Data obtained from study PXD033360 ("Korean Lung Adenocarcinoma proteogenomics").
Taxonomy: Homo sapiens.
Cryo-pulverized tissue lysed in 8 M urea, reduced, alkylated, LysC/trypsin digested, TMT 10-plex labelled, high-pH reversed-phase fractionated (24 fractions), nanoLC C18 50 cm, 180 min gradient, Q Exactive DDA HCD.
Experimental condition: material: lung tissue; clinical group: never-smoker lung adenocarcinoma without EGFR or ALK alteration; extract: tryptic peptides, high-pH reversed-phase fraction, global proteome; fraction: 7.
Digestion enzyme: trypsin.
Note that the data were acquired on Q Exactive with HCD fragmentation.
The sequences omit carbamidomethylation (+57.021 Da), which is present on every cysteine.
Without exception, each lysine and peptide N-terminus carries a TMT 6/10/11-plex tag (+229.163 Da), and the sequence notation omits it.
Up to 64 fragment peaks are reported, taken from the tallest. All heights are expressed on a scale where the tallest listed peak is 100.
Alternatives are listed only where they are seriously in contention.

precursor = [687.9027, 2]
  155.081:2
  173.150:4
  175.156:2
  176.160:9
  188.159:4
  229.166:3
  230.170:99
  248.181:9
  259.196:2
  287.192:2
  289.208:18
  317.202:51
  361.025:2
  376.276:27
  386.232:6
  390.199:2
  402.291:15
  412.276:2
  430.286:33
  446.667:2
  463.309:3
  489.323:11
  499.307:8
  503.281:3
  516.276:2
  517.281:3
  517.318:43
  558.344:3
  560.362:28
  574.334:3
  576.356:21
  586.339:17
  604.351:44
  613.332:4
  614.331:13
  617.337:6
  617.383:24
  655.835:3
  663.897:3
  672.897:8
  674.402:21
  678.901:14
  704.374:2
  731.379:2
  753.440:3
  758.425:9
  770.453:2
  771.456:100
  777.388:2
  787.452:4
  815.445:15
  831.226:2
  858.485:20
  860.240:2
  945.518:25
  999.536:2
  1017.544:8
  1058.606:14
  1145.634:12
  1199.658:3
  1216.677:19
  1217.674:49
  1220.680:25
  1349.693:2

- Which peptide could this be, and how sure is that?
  {"SLSSPGGPSK": "99%"}

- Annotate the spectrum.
  155.081 internal PG
230.170 tag ion
289.208 a1+
317.202 b1+
376.276 y1+
386.232 y6++
402.291 a2+
412.276 b2-H2O+
430.286 b2+
463.309 y2+
489.323 a3+
499.307 b3-H2O+
517.318 b3+
560.362 y3+
576.356 a4+
586.339 b4-H2O+
604.351 b4+
617.383 y4+
674.402 y5+
678.901 prec-H2O++
753.440 y6-H2O+
758.425 b6+
771.456 y6+
787.452 a7+
815.445 b7+
858.485 y7+
945.518 y8+
999.536 b9+
1058.606 y9+